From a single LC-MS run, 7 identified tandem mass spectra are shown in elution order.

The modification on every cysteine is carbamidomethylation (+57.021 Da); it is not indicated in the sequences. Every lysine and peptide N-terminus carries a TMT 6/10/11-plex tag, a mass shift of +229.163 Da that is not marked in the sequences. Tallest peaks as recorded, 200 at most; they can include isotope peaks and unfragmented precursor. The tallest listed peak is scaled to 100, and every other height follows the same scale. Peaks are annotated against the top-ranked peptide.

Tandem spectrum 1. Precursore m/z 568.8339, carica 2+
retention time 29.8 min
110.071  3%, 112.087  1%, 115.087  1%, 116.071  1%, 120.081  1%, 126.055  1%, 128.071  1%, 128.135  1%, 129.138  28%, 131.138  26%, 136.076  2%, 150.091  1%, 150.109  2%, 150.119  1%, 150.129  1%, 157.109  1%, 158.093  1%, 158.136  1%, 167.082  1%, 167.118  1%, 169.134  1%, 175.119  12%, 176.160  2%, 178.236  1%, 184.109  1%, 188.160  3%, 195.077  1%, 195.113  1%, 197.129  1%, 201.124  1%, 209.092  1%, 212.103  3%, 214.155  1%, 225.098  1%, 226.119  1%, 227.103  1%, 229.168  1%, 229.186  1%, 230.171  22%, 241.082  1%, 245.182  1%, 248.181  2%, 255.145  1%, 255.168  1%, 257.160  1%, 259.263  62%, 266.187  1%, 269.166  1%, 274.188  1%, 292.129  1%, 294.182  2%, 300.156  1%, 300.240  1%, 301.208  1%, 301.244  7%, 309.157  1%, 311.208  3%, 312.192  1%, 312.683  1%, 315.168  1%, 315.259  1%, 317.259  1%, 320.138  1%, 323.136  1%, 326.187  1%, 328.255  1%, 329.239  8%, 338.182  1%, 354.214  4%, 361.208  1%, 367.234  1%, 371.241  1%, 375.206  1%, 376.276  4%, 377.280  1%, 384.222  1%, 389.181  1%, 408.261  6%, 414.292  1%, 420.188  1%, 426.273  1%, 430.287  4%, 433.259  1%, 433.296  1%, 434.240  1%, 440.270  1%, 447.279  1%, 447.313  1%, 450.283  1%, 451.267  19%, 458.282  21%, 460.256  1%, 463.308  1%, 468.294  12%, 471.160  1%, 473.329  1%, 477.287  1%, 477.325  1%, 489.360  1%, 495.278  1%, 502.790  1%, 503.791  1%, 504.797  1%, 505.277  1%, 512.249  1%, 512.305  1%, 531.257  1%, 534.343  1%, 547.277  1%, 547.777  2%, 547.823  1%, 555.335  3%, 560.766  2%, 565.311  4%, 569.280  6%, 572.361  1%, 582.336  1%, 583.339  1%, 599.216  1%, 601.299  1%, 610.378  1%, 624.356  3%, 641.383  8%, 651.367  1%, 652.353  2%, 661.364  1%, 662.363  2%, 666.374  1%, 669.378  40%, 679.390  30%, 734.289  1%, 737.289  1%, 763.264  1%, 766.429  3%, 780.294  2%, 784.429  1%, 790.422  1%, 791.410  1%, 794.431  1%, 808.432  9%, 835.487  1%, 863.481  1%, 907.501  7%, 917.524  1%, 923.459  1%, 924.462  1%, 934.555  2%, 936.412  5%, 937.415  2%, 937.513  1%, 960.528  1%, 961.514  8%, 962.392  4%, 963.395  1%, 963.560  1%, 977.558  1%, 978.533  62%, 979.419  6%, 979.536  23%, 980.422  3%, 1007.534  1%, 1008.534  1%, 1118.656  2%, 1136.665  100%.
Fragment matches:
- 112.087: imm R-17
- 128.135: reporter
- 129.138: reporter
- 131.138: reporter
- 157.109: y1-18
- 158.093: y1-17
- 175.119: y1
- 230.171: whole tag
- 257.160: y2-17
- 274.188: y2
- 294.182: internal PPV
- 301.244: a1
- 309.157: internal PNP
- 329.239: b1
- 354.214: y3-17
- 371.241: y3
- 430.287: a2
- 440.270: b2-18
- 450.283: y4-18
- 451.267: y4-17
- 458.282: b2
- 468.294: y4
- 505.277: internal PNPPV
- 555.335: b3
- 565.311: y5-17
- 582.336: y5
- 583.339: y5 isotope
- 641.383: a4
- 651.367: b4-18
- 652.353: b4-17
- 662.363: y6-17
- 669.378: b4
- 679.390: y6
- 766.429: b5
- 790.422: y7-18
- 791.410: y7-17
- 808.432: y7
- 835.487: a6
- 863.481: b6
- 1136.665: p
Top hit: VEPNPPVR, probability 99%
Mass error: -1.8 ppm | Protein: Choline dehydrogenase (gbsB, P71017) | Residues: 78-85

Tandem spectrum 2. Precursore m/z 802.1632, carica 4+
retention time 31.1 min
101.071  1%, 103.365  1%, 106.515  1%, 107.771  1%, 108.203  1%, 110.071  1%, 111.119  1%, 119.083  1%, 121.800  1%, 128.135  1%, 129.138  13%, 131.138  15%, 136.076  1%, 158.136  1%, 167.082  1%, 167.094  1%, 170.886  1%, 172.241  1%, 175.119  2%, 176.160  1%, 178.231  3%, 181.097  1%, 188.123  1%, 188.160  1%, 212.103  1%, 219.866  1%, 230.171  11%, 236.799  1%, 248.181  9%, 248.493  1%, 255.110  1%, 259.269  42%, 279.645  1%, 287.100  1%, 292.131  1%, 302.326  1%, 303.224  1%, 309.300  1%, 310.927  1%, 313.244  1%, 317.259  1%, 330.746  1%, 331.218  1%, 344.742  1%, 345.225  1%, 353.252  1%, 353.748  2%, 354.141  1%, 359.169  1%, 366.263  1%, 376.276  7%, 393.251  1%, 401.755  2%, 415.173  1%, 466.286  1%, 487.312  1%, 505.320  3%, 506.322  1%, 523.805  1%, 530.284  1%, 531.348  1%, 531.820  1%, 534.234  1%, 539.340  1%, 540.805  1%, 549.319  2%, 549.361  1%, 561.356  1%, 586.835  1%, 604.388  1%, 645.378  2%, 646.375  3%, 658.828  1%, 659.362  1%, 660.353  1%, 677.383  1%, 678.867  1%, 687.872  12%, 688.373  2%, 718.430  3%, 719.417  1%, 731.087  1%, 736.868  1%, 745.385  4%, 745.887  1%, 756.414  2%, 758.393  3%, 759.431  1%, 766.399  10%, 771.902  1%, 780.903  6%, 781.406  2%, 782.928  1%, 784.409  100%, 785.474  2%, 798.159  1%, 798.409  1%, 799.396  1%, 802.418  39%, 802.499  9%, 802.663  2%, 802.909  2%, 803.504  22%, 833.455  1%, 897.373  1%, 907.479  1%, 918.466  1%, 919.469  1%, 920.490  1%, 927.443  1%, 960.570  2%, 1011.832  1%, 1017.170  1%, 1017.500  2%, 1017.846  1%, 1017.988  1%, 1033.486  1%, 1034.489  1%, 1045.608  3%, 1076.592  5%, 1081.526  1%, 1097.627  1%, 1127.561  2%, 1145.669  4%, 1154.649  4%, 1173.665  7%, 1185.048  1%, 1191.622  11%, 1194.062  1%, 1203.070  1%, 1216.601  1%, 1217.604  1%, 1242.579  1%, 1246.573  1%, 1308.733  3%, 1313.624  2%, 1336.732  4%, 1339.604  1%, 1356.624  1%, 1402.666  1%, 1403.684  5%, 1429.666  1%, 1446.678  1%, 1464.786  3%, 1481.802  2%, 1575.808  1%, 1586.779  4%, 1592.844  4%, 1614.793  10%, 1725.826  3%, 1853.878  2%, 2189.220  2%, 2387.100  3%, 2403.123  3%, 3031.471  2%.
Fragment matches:
- 101.071: imm Q
- 128.135: reporter
- 129.138: reporter
- 131.138: reporter
- 136.076: imm Y
- 230.171: whole tag
- 303.224: a1
- 331.218: b1
- 344.742: b2^2
- 376.276: y1
- 393.251: b3-17^2
- 487.312: y2-18
- 505.320: y2
- 506.322: y2 isotope
- 530.284: y7-17^2
- 604.388: y3
- 718.430: y4
- 833.455: y5
- 920.490: y6
- 927.443: y14-17^2
- 1076.592: y7
- 1081.526: y16^2
- 1191.622: y8
- 1194.062: y18-17^2
- 1614.793: y12
- 1725.826: y13-17
- 1853.878: y14-17
- 2387.100: y18-17
Top hit: TKNQNQYQQPNPDDRSDNVEK, probability 90%
Mass error: -4.1 ppm | Protein: Small, acid-soluble spore protein Tlp (tlp, Q45060) | Residues: 2-22

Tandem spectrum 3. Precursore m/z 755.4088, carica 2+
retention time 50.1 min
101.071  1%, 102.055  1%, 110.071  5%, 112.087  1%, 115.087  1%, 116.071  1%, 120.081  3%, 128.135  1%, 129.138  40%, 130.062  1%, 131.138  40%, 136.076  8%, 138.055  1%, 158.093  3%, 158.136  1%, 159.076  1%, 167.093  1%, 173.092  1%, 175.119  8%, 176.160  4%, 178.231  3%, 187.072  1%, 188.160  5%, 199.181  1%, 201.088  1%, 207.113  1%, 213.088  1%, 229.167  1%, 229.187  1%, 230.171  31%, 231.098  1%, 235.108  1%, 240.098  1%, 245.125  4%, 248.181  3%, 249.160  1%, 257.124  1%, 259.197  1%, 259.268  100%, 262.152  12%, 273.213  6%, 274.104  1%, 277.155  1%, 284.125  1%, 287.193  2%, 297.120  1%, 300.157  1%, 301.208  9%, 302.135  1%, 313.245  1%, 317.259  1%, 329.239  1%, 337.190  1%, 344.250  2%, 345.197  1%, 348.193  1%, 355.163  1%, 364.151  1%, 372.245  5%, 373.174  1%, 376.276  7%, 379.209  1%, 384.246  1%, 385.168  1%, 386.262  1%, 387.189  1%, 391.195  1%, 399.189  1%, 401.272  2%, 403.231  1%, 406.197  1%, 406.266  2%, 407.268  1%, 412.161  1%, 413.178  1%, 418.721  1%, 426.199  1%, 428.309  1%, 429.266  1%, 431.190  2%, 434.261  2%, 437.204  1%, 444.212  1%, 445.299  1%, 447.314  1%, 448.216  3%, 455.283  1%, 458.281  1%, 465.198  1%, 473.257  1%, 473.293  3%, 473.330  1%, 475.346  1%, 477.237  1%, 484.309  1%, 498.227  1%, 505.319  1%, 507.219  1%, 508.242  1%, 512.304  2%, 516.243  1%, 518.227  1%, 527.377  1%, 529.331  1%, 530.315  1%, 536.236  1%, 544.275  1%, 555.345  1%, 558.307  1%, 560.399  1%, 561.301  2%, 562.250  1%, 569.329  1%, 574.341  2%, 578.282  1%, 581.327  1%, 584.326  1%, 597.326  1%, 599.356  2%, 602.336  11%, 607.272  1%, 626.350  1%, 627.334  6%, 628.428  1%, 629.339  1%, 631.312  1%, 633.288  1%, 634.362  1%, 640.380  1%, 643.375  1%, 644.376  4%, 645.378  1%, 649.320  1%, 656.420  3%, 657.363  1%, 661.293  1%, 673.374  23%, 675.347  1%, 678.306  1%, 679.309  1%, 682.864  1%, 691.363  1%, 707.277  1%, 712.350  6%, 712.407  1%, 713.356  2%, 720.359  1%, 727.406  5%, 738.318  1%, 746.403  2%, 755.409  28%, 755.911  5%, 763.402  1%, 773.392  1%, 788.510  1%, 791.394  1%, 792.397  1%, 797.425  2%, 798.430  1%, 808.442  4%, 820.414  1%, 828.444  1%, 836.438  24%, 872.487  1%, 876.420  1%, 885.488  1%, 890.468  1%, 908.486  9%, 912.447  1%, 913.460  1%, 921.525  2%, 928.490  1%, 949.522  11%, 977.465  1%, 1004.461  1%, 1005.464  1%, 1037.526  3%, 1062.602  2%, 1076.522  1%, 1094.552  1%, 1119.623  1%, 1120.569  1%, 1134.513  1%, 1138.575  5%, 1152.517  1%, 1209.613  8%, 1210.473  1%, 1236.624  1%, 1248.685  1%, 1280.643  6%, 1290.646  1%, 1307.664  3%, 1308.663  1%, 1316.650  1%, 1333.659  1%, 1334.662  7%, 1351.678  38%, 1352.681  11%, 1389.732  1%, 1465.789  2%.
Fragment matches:
- 102.055: imm E
- 112.087: imm R-17
- 128.135: reporter
- 129.138: reporter
- 131.138: reporter
- 136.076: imm Y
- 158.093: y1-17
- 175.119: y1
- 230.171: whole tag
- 245.125: y2-17
- 262.152: y2
- 273.213: a1
- 274.104: internal GES
- 284.125: internal ATE-18
- 300.157: internal IGE
- 301.208: b1
- 302.135: internal ATE
- 344.250: a2
- 348.193: internal AYL
- 364.151: internal EAY
- 372.245: b2
- 373.174: internal ATEA
- 387.189: internal IGES
- 391.195: y3
- 431.190: y4-17
- 445.299: a3
- 448.216: y4
- 455.283: b3-18
- 465.198: internal TEAY
- 473.293: b3
- 477.237: internal EAYL
- 544.275: y5-17
- 561.301: y5
- 574.341: a4
- 584.326: b4-18
- 602.336: b4
- 645.378: a5
- 657.363: y6-17
- 673.374: b5
- 746.403: p-18^2
- 755.409: p^2
- 755.911: p^2 isotope
- 808.442: a6
- 820.414: y7-17
- 836.438: b6
- 890.468: y8-18
- 908.486: y8
- 921.525: a7
- 949.522: b7
- 1037.526: y9
- 1062.602: b8
- 1119.623: b9
- 1120.569: y10-18
- 1138.575: y10
- 1209.613: y11
Top hit: AATEAYLIGESR, probability 99%
Mass error: -0.5 ppm | Protein: Biotin carboxylase 2 (accC2, O34544) | Residues: 44-55

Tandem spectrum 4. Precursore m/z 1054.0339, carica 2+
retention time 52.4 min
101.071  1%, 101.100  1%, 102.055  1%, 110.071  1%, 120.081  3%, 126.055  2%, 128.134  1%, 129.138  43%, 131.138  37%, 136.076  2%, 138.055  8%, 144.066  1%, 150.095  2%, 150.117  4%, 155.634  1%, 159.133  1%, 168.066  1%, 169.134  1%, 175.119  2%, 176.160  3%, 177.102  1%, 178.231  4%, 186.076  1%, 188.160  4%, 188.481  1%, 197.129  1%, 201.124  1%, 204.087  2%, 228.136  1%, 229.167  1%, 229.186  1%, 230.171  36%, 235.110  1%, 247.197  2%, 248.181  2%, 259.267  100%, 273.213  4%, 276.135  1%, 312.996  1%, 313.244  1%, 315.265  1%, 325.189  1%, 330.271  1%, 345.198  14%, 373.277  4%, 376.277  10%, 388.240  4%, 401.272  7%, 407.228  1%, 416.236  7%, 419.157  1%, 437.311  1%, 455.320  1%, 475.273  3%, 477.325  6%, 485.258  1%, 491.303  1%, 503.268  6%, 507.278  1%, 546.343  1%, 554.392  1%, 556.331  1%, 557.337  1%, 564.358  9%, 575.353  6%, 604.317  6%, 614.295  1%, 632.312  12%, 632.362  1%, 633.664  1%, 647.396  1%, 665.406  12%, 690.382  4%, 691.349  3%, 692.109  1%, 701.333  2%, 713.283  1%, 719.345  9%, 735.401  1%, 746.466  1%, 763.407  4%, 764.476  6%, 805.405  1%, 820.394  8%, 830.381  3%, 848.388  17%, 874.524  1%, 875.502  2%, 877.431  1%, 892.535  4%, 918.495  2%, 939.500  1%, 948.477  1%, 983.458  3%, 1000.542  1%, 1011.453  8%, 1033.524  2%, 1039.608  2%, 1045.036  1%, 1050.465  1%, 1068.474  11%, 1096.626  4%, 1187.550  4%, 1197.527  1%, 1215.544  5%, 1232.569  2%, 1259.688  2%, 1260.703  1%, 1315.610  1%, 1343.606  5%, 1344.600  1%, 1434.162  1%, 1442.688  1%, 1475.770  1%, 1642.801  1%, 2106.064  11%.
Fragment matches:
- 101.071: imm Q
- 102.055: imm E
- 120.081: imm F
- 128.134: reporter
- 129.138: reporter
- 131.138: reporter
- 136.076: imm Y
- 201.124: internal VT
- 228.136: internal QV
- 230.171: whole tag
- 276.135: internal FQ
- 345.198: b1
- 376.277: y1
- 388.240: a2
- 416.236: b2
- 475.273: a3
- 477.325: y2
- 485.258: b3-18
- 503.268: b3
- 546.343: y3-18
- 564.358: y3
- 604.317: a4
- 632.312: b4
- 647.396: y4-18
- 665.406: y4
- 691.349: a5
- 701.333: b5-18
- 719.345: b5
- 746.466: y5-18
- 764.476: y5
- 820.394: a6
- 830.381: b6-18
- 848.388: b6
- 874.524: y6-18
- 875.502: y6-17
- 892.535: y6
- 983.458: a7
- 1011.453: b7
- 1039.608: y7
- 1045.036: p-18^2
- 1050.465: b8-18
- 1068.474: b8
- 1096.626: y8
- 1187.550: a9
- 1197.527: b9-18
- 1215.544: b9
- 1259.688: y9
- 1315.610: a10
- 1343.606: b10
- 1344.600: b10 isotope
- 1475.770: y11
Top hit: DASESEYGFQVTSTK, probability 99%
Mass error: +0.5 ppm | Protein: Uncharacterized protein YpmS (ypmS, P54179) | Residues: 37-51

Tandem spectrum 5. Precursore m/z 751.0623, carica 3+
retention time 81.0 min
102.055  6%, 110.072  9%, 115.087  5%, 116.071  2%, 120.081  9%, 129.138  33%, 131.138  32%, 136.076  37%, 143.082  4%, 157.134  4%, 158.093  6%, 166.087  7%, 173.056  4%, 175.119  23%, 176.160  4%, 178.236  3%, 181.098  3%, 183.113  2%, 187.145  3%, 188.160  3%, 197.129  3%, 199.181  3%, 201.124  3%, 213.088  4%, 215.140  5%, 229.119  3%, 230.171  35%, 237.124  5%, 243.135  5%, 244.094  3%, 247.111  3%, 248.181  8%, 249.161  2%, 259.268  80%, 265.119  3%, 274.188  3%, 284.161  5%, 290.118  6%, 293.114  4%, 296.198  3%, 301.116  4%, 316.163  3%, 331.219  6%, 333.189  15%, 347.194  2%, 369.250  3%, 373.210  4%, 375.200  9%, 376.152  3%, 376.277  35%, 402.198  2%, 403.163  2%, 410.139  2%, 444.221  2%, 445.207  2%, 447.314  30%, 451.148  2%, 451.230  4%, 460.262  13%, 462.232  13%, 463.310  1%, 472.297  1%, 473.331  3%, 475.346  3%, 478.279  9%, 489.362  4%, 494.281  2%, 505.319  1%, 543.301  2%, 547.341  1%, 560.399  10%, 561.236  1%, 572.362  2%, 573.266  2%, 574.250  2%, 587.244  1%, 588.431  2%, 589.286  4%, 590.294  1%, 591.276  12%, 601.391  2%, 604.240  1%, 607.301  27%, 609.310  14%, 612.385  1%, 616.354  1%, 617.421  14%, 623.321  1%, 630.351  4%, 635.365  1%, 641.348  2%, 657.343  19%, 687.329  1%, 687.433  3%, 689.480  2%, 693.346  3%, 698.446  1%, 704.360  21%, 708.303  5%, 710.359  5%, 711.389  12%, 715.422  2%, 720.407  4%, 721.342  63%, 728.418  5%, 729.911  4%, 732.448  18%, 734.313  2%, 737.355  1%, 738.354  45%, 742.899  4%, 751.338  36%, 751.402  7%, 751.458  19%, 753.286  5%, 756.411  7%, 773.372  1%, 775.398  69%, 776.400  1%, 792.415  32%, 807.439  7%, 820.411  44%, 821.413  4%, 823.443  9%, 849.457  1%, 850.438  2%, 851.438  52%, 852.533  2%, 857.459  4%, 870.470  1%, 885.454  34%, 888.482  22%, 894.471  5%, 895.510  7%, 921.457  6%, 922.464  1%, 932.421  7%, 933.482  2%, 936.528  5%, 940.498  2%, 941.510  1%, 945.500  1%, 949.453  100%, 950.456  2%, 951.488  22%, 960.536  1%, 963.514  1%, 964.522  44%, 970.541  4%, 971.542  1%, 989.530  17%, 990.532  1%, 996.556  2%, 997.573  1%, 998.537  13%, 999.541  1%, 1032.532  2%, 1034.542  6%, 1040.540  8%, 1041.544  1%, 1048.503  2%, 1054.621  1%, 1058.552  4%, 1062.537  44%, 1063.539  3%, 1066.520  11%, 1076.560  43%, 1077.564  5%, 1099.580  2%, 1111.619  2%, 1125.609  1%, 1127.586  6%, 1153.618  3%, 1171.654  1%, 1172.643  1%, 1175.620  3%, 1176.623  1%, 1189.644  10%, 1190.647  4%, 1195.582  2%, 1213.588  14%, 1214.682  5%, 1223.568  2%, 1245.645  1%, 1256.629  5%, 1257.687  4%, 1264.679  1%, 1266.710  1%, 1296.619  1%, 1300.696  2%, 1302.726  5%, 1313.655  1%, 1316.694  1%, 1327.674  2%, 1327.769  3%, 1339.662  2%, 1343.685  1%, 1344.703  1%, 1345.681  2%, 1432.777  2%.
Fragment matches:
- 102.055: imm E
- 129.138: reporter
- 131.138: reporter
- 136.076: imm Y
- 230.171: whole tag
- 331.219: b1
- 376.277: y1
- 447.314: y2
- 494.281: b2
- 560.399: y3
- 609.310: b3
- 617.421: y4
- 710.359: a4
- 738.354: b4
- 823.443: a5
- 851.438: b5
- 936.528: a6
- 964.522: b6
- 1127.586: b7
- 1256.629: b8
- 1339.662: b9-18
Top hit: TYDEILYETYNGIAK, probability 90%
Mass error: -7.8 ppm | Protein: 1,4-dihydroxy-2-naphthoyl-CoA synthase (menB, P23966) | Residues: 9-23

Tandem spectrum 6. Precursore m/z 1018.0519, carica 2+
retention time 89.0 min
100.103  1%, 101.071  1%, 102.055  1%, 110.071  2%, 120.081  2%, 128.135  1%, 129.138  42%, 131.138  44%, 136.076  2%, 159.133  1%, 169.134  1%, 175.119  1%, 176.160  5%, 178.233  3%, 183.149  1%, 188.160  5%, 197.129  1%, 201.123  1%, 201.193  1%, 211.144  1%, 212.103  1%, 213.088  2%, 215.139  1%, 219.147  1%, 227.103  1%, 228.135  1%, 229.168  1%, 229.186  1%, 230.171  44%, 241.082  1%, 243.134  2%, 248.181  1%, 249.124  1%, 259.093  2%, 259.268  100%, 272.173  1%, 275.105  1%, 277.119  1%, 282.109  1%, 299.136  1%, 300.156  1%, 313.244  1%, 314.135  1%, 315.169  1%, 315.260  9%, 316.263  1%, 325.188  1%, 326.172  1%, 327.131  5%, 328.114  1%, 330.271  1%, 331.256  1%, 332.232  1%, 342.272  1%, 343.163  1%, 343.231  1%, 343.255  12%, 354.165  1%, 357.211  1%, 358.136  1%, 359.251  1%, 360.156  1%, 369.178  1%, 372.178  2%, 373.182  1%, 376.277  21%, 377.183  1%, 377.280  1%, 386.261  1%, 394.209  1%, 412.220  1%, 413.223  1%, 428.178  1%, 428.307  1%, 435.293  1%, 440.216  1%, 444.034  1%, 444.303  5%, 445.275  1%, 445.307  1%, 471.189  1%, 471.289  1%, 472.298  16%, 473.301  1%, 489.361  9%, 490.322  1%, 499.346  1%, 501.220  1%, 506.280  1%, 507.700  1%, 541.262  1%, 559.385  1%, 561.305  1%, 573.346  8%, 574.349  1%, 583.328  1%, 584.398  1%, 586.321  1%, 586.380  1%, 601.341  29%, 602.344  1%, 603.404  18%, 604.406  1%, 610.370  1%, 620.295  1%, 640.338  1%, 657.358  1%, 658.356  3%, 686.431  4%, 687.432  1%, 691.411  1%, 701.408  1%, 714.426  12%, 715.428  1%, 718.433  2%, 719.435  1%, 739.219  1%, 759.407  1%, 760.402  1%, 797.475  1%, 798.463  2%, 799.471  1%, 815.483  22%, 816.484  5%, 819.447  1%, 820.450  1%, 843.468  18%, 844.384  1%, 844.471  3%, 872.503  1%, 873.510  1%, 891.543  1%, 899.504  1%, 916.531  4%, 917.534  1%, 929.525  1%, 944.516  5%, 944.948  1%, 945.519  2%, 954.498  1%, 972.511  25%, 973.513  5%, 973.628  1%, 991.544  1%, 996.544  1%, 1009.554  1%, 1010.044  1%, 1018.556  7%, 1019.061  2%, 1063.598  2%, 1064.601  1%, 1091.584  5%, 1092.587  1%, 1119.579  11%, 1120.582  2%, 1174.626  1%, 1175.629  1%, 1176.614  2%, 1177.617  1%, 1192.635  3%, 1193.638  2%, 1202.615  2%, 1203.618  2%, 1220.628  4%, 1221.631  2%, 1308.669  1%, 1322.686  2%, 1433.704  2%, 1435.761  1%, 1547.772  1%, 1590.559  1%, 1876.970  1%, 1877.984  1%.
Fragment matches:
- 102.055: imm E
- 120.081: imm F
- 128.135: reporter
- 129.138: reporter
- 131.138: reporter
- 213.088: internal PD
- 215.139: internal EL-28
- 228.135: internal NI
- 230.171: whole tag
- 241.082: internal EE-18
- 243.134: internal EL
- 249.124: internal FT
- 259.093: internal EE
- 277.119: internal EF
- 314.135: internal TPD
- 315.260: a1
- 316.263: a1 isotope
- 327.131: internal PDN
- 343.163: internal DNI
- 343.255: b1
- 354.165: internal EEL-18
- 359.251: y1-17
- 372.178: internal EEL
- 373.182: internal EEL isotope
- 376.277: y1
- 377.280: y1 isotope
- 428.178: internal TPDN
- 440.216: internal PDNI
- 444.303: a2
- 445.307: a2 isotope
- 472.298: b2
- 473.301: b2 isotope
- 489.361: y2
- 501.220: internal EELE
- 573.346: a3
- 574.349: a3 isotope
- 583.328: b3-18
- 586.380: y3-17
- 601.341: b3
- 602.344: b3 isotope
- 603.404: y3
- 604.406: y3 isotope
- 686.431: a4
- 687.432: a4 isotope
- 701.408: y4-17
- 714.426: b4
- 715.428: b4 isotope
- 718.433: y4
- 719.435: y4 isotope
- 797.475: y5-18
- 798.463: y5-17
- 799.471: y5-17 isotope
- 815.483: y5
- 816.484: y5 isotope
- 843.468: b5
- 844.471: b5 isotope
- 899.504: y6-17
- 916.531: y6
- 917.534: y6 isotope
- 944.516: a6
- 945.519: a6 isotope
- 954.498: b6-18
- 972.511: b6
- 973.513: b6 isotope
- 1063.598: y7
- 1064.601: y7 isotope
- 1091.584: a7
- 1092.587: a7 isotope
- 1119.579: b7
- 1120.582: b7 isotope
- 1174.626: y8-18
- 1175.629: y8-18 isotope
- 1192.635: y8
- 1193.638: y8 isotope
- 1202.615: b8-18
- 1203.618: b8-18 isotope
- 1220.628: b8
- 1221.631: b8 isotope
Top hit: LEELEEFTPDNIK, probability 99%
Mass error: -1.7 ppm | Protein: Glutamate--tRNA ligase (gltX, P22250) | Residues: 418-430

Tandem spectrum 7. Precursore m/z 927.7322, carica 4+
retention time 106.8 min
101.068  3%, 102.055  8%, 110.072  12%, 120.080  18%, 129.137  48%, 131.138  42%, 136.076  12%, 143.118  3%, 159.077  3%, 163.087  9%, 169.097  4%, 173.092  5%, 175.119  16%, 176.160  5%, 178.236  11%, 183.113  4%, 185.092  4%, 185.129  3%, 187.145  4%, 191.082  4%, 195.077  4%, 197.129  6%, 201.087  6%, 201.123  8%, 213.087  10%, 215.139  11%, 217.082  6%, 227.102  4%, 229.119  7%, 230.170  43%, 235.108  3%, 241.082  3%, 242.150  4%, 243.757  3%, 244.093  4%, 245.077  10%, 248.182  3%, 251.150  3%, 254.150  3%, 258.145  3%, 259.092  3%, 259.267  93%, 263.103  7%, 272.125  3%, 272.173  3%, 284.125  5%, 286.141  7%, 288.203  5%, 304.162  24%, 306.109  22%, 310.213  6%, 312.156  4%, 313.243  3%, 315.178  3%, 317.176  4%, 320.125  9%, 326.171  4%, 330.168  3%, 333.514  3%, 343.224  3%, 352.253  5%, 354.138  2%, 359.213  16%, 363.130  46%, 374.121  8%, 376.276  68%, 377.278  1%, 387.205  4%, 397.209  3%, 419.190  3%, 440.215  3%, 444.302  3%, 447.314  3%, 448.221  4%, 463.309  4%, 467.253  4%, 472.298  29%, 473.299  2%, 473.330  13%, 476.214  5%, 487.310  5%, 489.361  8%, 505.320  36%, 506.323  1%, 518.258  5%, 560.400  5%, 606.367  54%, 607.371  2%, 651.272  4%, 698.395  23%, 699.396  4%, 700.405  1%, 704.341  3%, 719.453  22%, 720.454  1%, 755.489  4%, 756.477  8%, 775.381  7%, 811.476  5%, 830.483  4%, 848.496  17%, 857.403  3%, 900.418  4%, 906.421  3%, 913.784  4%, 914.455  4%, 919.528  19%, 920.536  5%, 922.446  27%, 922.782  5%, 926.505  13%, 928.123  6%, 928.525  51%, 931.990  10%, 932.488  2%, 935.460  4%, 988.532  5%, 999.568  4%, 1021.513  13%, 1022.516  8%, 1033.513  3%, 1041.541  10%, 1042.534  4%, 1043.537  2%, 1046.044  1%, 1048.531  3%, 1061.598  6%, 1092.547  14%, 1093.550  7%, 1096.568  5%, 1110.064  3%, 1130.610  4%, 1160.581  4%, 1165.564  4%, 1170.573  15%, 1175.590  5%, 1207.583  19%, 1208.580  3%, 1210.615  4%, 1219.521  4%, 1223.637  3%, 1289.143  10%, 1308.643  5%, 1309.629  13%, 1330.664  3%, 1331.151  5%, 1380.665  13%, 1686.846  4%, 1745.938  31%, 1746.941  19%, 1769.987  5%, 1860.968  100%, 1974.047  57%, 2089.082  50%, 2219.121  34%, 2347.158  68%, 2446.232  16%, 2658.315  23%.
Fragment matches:
- 102.055: imm E
- 120.080: imm F
- 129.137: reporter
- 131.138: reporter
- 173.092: internal AE-28
- 185.129: internal LA
- 187.145: internal TL-28
- 197.129: internal TL-18
- 201.087: internal AE
- 201.123: internal LD-28
- 215.139: internal TL
- 217.082: internal DE-28
- 227.102: internal PE
- 229.119: internal LD
- 230.170: whole tag
- 241.082: internal EE-18
- 245.077: internal DE
- 259.092: internal EE
- 312.156: internal VET-18
- 330.168: internal VET
- 359.213: b1
- 374.121: internal DEE
- 376.276: y1
- 377.278: y1 isotope
- 444.302: a2
- 472.298: b2
- 473.299: b2 isotope
- 487.310: y2-18
- 505.320: y2
- 506.323: y2 isotope
- 606.367: y3
- 607.371: y3 isotope
- 698.395: b4
- 699.396: b4 isotope
- 700.405: b4 2nd isotope
- 719.453: y4
- 720.454: y4 isotope
- 811.476: b5
- 830.483: y5-18
- 848.496: y5
- 919.528: y6
- 920.536: y6 isotope
- 1041.541: b7
- 1165.564: b16-17^2
- 1170.573: b8
- 1745.938: b11
- 1746.941: b11 isotope
- 1860.968: b12
- 1974.047: b13
- 2089.082: b14
- 2347.158: b16
- 2446.232: b17
- 2658.315: b19-18
Top hit: ELPELDDEFAKDIDEEVETLAELTEK, probability 90%
Mass error: -4.7 ppm | Protein: Trigger factor (tig, P80698) | Residues: 246-271

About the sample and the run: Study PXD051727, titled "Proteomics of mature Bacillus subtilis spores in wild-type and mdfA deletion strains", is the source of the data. organism=Bacillus subtilis PY79. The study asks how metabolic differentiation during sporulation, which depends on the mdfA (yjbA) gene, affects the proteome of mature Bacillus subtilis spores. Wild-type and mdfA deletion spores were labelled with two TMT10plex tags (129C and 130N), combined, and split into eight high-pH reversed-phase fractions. Sample conditions: strain: PY79; material: mature spores; extract: high pH reversed-phase peptide fraction; fraction: 2. Digestion was done with trypsin. Recorded on Orbitrap Fusion.